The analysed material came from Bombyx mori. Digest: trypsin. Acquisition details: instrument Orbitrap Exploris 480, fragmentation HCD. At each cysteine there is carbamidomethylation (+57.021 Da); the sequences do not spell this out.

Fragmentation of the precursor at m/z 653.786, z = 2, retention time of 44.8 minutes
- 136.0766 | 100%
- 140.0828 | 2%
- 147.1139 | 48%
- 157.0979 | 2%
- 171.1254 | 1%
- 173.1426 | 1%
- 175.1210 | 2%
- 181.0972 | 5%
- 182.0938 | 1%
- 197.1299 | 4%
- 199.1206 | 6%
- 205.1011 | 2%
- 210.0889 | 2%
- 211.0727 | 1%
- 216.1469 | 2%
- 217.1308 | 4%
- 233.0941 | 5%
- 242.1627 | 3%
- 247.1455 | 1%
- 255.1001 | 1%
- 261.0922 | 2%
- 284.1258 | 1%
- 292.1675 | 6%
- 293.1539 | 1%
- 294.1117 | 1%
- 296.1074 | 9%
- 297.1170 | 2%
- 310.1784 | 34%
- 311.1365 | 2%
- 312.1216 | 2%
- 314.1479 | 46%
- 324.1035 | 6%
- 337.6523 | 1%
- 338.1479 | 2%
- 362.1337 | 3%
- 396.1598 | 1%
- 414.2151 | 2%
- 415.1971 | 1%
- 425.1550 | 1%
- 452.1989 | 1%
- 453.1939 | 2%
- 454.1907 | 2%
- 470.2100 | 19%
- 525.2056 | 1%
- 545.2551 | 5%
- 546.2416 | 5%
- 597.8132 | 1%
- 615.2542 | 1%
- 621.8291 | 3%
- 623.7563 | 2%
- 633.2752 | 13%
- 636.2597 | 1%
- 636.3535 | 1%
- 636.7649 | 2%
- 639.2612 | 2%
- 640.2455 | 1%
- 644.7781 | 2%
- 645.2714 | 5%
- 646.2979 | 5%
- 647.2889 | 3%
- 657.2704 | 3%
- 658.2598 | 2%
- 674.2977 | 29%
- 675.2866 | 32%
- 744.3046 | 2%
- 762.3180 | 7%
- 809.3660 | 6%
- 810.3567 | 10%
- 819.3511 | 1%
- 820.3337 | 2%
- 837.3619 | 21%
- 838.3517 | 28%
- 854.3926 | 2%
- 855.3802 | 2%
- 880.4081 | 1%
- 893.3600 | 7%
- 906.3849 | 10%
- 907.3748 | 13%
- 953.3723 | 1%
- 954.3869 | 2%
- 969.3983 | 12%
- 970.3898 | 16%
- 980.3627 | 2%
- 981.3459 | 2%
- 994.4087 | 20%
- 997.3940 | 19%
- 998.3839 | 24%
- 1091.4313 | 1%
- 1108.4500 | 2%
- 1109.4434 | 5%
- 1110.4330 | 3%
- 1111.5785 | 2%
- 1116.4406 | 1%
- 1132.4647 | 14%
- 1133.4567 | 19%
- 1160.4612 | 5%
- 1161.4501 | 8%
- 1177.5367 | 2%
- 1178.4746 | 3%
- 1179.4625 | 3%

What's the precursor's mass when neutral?
It is 1305.557 Da, since (m/z − 1.00728) × 2 gives that value.

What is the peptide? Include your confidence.
(ac)-RNTMEYCYK, probability 90%

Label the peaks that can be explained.
136.0766 imm Y; 147.1139 y1; 310.1784 y2; 674.2977 b5; 837.3619 b6; 994.4087 y7; 997.3940 b7; 470.2100 y3; 1132.4647 a8; 633.2752 y4; 969.3983 a7; 296.1074 internal-YC-CO; 762.3180 y5; 893.3600 y6; 809.3660 a6; 199.1206 b1; 324.1035 internal-YC; 292.1675 y2-H2O; 1160.4612 b8; 545.2551 b4; 646.2979 a5; 645.2714 parent-NH3++; 657.2704 b5-NH3; 1108.4500 y8; 820.3337 b6-NH3; 414.2151 b3; 744.3046 y5-H2O; 261.0922 internal-ME; 980.3627 b7-NH3; 644.7781 parent-H2O++; 525.2056 internal-TMEY; 1091.4313 y8-NH3; 452.1989 y3-H2O; 171.1254 a1; 293.1539 y2-NH3; 819.3511 b6-H2O; 337.6523 b5++

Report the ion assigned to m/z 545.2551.
The annotation at m/z 545.2551 is b4, which stands for the first 4 residues (RNTM), charge 1+.

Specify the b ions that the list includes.
b1, b3, b4, b5, b6, b7 and b8.

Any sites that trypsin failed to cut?
The chain stayed uncut after R1, which makes 1.